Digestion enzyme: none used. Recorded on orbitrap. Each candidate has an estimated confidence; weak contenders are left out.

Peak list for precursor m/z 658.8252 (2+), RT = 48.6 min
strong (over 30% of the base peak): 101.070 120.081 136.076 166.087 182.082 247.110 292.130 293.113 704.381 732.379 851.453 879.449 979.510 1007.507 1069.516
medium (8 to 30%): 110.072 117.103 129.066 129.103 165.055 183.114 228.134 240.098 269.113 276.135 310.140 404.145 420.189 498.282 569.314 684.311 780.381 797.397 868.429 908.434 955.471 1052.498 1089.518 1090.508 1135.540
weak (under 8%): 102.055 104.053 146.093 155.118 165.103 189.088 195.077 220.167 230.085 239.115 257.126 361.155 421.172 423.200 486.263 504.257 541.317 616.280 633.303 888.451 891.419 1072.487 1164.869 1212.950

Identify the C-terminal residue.
Tyrosine (Y).

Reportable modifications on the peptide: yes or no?
No, nothing to report.

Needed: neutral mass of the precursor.
By the relation M = (m/z − 1.00728) × 2, M is 1315.636 Da.

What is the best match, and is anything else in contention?
  VQNRAYFQQY	99%

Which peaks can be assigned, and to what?
mz,ion
182.082,y1+
310.140,y2+
1089.518,y8+
228.134,b2+
498.282,b4+
569.314,b5+
732.379,b6+
879.449,b7+
1007.507,b8+
504.257,b8++
292.130,y2-H2O+
293.113,y2-NH3+
420.189,y3-H2O+
421.172,y3-NH3+
1072.487,y8-NH3+
541.317,a5+
704.381,a6+
851.453,a7+
979.510,a8+
257.126,int QQ
276.135,int FQ
101.070,Q immonium
120.081,F immonium
136.076,Y immonium

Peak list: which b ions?
b2, b4, b5, b6, b7 and b8.